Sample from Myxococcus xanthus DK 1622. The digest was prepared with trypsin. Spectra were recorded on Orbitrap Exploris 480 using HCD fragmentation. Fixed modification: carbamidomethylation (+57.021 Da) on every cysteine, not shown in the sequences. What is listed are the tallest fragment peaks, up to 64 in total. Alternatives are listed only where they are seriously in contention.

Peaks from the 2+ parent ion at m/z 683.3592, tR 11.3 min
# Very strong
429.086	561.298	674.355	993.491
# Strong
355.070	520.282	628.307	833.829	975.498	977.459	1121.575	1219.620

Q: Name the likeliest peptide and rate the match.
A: MLKSEKEEMIK
Reliability: 99%

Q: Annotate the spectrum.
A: 520.28 -> y4, 993.49 -> y8, 1121.58 -> y9, 561.30 -> y9²⁺, 975.50 -> b8, 1219.62 -> b10, 674.36 -> precursor-H2O²⁺

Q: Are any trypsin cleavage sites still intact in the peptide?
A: Number missed: 2, directly after K3 and K6.

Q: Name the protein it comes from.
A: Large ribosomal subunit protein uL10 (rplJ, Q1D7U5), residues 1 to 11.